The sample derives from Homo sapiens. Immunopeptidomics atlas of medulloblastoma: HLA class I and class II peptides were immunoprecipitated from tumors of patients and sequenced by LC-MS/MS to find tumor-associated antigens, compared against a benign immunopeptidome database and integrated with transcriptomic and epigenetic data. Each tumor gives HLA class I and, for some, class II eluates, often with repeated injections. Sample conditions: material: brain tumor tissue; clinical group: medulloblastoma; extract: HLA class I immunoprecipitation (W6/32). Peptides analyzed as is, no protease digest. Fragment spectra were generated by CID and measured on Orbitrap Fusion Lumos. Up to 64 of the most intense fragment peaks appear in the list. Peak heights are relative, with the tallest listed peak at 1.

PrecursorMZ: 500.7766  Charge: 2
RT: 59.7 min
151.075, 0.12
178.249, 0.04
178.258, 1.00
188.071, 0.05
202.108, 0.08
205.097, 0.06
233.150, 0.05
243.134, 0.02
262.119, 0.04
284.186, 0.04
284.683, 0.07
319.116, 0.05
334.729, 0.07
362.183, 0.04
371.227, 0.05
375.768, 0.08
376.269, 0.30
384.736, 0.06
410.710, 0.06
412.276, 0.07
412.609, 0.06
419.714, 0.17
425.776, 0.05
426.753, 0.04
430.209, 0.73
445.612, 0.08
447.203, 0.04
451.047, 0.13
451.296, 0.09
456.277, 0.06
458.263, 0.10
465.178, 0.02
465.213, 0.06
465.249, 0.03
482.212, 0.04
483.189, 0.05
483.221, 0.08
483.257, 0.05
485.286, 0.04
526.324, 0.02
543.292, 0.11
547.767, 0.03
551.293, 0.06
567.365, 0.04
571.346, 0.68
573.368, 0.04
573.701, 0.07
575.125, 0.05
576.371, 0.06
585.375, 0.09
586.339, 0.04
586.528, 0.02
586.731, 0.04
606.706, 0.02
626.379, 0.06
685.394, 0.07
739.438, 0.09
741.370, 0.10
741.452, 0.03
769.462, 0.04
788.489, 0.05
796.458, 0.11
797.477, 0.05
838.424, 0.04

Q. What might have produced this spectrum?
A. KSELLPAGW
Conf.: 99%

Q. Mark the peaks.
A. 205.097 = y1, 262.119 = y2, 430.209 = y4, 543.292 = y5, 458.263 = b4, 571.346 = b5, 739.438 = b7, 796.458 = b8

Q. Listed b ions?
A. b4, b5, b7 and b8.

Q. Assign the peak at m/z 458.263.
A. m/z 458.263 is due to b4, that is, the first 4 residues (KSEL), charge 1+.

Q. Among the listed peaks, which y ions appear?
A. y1, y2, y4 and y5.

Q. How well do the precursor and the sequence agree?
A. Referenced to the computed m/z of 500.7767, the error is -0.3 ppm.